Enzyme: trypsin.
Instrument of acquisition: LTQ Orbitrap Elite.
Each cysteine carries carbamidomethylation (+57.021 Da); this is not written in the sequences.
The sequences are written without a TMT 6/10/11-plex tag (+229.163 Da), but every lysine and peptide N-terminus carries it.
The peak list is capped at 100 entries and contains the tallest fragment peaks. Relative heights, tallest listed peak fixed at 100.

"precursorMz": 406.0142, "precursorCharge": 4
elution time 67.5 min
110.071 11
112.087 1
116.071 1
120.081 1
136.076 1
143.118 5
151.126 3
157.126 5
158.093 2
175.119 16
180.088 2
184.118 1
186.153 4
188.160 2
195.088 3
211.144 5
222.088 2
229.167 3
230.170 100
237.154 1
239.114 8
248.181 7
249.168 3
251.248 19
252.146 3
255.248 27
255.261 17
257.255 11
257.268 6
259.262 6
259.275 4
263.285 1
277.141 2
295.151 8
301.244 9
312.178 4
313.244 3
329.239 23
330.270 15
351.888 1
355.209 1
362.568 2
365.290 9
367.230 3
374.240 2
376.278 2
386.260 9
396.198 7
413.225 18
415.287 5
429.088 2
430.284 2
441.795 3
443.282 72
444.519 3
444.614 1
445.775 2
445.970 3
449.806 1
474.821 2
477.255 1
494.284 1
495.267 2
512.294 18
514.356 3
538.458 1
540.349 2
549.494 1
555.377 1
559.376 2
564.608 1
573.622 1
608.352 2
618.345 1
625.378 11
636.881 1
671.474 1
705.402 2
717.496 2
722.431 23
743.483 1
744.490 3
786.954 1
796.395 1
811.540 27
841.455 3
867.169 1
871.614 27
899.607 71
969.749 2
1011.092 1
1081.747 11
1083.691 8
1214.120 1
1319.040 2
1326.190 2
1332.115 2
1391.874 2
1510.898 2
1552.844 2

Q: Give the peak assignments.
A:
| m/z | ion |
|---|---|
| 175.12 | y1 |
| 312.18 | y2 |
| 413.23 | y3 |
| 512.29 | y4 |
| 625.38 | y5 |
| 722.43 | y6 |
| 540.35 | y7(2+) |
| 329.24 | b1 |
| 443.28 | b2 |
| 899.61 | b4 |
| 555.38 | b6(2+) |
| 158.09 | y1-NH3 |
| 295.15 | y2-NH3 |
| 396.20 | y3-NH3 |
| 494.28 | y4-H2O |
| 495.27 | y4-NH3 |
| 608.35 | y5-NH3 |
| 705.40 | y6-NH3 |
| 441.80 | b4-NH3(2+) |
| 301.24 | a1 |
| 415.29 | a2 |
| 514.36 | a3 |
| 871.61 | a4 |
| 211.14 | internal-PL |
| 239.11 | internal-TH |
| 110.07 | imm H |
| 112.09 | imm R-NH3 |
| 230.17 | cleaved tag |

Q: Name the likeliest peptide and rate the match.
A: VNVKPLVTHR
Certainty: 99%

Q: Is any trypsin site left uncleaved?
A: Missed sites: 0.